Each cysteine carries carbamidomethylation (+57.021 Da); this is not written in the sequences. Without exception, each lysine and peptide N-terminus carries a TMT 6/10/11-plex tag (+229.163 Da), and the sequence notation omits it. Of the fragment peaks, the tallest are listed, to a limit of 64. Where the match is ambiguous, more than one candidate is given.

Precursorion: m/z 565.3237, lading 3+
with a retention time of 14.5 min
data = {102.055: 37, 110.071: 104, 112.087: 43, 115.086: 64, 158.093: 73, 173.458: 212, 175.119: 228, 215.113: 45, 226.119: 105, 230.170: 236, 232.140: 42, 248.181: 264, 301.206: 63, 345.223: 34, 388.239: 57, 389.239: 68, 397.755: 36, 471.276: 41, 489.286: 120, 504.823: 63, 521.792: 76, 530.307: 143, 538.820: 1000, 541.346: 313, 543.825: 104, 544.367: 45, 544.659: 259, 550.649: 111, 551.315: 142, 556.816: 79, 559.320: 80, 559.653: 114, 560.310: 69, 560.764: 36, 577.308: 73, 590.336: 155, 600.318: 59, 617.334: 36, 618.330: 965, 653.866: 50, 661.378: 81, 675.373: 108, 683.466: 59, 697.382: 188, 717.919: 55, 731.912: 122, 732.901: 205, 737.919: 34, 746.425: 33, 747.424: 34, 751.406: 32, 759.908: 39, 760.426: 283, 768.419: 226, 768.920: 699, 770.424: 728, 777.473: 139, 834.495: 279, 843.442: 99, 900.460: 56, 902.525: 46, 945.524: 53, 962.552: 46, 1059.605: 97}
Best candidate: ASTEPQGPRPVLGR (99%)
Modifications: only the fixed ones | Molecular formula: C70[13C]4H125N22[15N]O22 | Mass error: +1.1 ppm | Matched intensity: 58% | Backbone bonds with an ion: 10 of 13 | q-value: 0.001 | Organism: Homo sapiens | Observed mass: 1692.949 Da
Fragment assignments:
y1	175.119
y2	232.140
y3	345.223
y5	541.346
y7^2	397.755
y10^2	538.820
y12^2	653.866
y13^2	697.382
b1	301.206
b2	388.239
b3	489.286
b4	618.330
b6	843.442
b7	900.460
b9^2	577.308
b11^2	675.373
b12^2	731.912
b13^2	760.426
y1-NH3	158.093
y2-NH3	215.113
y7-NH3	777.473
y7-NH3^2	389.239
y8-NH3	834.495
y9-NH3	962.552
y10-NH3	1059.605
y10-NH3^2	530.307
b3-H2O	471.276
b4-H2O	600.318
a4	590.336
p-H2O^3	559.320
p-NH3^3	559.653
PQ internal	226.119
imm E	102.055
imm R-NH3	112.087
whole tag	230.170

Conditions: The origin of the sample is Homo sapiens. Conditions of this sample: material: sperm from semen; clinical group: normal. Digest: trypsin. MS2 spectra: HCD, acquired on Orbitrap Fusion.